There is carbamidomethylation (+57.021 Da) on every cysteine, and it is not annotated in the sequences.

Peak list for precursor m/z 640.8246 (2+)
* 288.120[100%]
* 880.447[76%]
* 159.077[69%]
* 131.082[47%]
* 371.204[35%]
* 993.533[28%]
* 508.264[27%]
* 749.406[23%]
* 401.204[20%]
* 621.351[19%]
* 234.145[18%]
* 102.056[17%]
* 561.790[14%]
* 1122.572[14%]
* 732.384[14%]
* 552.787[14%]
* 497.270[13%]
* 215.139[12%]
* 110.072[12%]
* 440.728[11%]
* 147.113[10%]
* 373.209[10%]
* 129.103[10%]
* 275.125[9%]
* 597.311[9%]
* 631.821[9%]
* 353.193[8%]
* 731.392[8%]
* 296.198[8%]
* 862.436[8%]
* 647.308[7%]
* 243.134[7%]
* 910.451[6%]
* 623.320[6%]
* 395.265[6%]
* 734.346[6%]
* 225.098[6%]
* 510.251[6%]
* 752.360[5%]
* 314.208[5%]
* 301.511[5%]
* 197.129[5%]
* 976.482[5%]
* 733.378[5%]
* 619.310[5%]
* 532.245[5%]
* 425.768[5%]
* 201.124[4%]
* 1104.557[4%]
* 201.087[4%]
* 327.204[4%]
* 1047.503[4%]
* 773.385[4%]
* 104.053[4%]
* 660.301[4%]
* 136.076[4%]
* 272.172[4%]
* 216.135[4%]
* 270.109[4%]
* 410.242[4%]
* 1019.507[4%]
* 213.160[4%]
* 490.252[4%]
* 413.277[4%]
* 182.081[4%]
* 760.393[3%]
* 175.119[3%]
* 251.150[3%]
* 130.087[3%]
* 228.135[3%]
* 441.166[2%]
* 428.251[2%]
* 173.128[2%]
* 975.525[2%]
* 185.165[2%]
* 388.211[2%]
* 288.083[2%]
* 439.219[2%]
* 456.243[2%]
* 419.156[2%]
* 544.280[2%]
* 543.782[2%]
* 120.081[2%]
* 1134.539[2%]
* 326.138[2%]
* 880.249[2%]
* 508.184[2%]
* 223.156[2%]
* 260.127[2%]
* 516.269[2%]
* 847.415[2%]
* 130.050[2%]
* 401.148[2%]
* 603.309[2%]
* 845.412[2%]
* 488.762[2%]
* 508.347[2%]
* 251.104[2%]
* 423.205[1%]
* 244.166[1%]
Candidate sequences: {"SAEIMQLHHSK": 0.99}
Mods: none
Formula: C54H89N17O17S
Intensity explained: 83%
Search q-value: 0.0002
Specificity: one end was not made by the enzyme
Ions assigned:
| m/z | ion |
|---|---|
| 288.120 | b3 |
| 880.447 | y7 |
| 159.077 | b2 |
| 131.082 | a2 |
| 371.204 | y3 |
| 993.533 | y8 |
| 508.264 | y4 |
| 749.406 | y6 |
| 401.204 | b4 |
| 621.351 | y5 |
| 234.145 | y2 |
| 102.056 | E immonium |
| 561.790 | y9(2+) |
| 1122.572 | y9 |
| 732.384 | y6-NH3 |
| 552.787 | y9-H2O(2+) |
| 497.270 | y8(2+) |
| 215.139 | internal-EI-CO |
| 110.072 | H immonium |
| 440.728 | y7(2+) |
| 147.113 | y1 |
| 373.209 | a4 |
| 129.103 | y1-H2O |
| 275.125 | internal-HH |
| 597.311 | y10(2+) |
| 631.821 | p-H2O(2+) |
| 353.193 | y3-H2O |
| 731.392 | y6-H2O |
| 862.436 | y7-H2O |
| 243.134 | internal-EI |
| 910.451 | b8 |
| 225.098 | internal-HS |
| 510.251 | internal-MQLH |
| 532.245 | b5 |
| 1104.557 | y9-H2O |
| 201.087 | internal-AE |
| 1047.503 | b9 |
| 773.385 | b7 |
| 104.053 | M immonium |
| 660.301 | b6 |
| 216.135 | y2-H2O |
| 270.109 | b3-H2O |
| 1019.507 | a9 |
| 490.252 | y4-H2O |
| 251.150 | internal-LH |
| 130.087 | y1-NH3 |
| 975.525 | y8-H2O |
| 388.211 | internal-LHH |
| 1134.539 | b10 |
| 223.156 | internal-LH-CO |
| 260.127 | a3 |
| 516.269 | internal-QLHH |

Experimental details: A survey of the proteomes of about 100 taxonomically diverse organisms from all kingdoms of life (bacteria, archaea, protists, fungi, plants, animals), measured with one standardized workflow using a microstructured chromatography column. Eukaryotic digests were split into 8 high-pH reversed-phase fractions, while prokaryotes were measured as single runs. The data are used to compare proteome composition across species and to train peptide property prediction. Sample conditions: organism: Gallus gallus; fraction: high-pH fraction 7. The enzyme used for digestion was trypsin. Spectra from Q Exactive, fragmentation method HCD.